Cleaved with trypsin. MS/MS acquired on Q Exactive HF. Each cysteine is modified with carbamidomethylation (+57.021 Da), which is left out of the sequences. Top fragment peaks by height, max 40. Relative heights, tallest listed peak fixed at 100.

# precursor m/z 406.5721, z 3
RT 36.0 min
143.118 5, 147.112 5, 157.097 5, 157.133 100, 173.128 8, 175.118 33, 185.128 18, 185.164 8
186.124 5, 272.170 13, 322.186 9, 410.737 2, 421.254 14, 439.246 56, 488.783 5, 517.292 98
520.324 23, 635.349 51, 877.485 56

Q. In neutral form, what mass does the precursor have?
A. 1216.694 Da, found by subtracting 1.00728 from the m/z and multiplying the difference by 3.

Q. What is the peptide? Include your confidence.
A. AIGVGGKDVVFR
Probability: 99%

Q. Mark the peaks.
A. 157.133 is a_2, 517.292 is y_10 2+, 877.485 is y_8, 439.246 is y_8 2+, 635.349 is y_5, 175.118 is y_1, 520.324 is y_4, 185.128 is b_2, 421.254 is y_3, 322.186 is y_2, 488.783 is y_9 2+, 157.097 is int(GV), 186.124 is int(GK), 410.737 is y_7 2+

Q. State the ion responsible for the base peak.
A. m/z 157.133 is due to a_2, that is, the first 2 residues (AI), charge 1+, minus CO.

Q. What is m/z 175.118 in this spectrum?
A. m/z 175.118 = y_1; the last residue (R), charge 1+.

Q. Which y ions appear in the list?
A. y1, y2, y3, y4, y5, y7, y8, y9 and y10.

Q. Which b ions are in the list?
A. b2.